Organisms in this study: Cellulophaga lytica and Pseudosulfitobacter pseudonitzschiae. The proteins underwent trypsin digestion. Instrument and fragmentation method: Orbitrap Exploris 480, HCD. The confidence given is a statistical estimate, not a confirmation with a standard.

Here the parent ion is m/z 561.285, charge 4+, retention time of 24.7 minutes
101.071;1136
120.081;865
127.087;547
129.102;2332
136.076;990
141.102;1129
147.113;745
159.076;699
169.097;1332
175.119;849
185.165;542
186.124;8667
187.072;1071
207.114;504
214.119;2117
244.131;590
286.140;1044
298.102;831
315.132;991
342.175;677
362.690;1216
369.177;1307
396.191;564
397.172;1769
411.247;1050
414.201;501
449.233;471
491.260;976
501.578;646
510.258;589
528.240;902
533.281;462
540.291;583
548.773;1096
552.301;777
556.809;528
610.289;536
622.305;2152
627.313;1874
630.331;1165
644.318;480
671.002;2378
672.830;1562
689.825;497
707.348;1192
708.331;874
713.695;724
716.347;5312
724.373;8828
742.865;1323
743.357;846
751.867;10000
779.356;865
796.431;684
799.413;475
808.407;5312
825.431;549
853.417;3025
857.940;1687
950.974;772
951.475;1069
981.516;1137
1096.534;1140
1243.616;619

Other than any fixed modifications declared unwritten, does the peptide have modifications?
Negative.

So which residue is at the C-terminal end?
Arginine, i.e. R.

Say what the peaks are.
y1 +R 175.12
y3 +HV 411.25
y4 +E 540.29
y6 +PS 724.37
y6^2 362.69
y7 +E 853.42
y8 +K 981.52
y8^2 491.26
y9 +D 1096.53
y9^2 548.77
y10 +F 1243.62
y10^2 622.31
y11^2 +T 672.83
y12^2 +S 716.35
y13^2 +A 751.87
y13^3 501.58
y15^2 +VI 857.94
y17^2 +GE 950.97
b2 +NV 214.12
b3 +Q 342.18
b5 +GE 528.24
b6 +V 627.31
b15^2 808.41
y6-17 707.35
y13-18^2 742.87
y13-17^2 743.36
y14-18^2 799.41
b6-17 610.29
a2 186.12
int(AS) 159.08
int(GE) 187.07
int(DK) 244.13
int(GEV) 286.14
int(QGE) 315.13
int(VQGE) 414.20
Imm-Q 101.07
Imm-F 120.08
y17^2 isotope 951.48

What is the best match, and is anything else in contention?
  NVQGEVIASTFDKEPSEHVR | firm, 99%

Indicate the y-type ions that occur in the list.
y1, y3, y4, y6, y7, y8, y9, y10, y11, y12, y13, y15 and y17.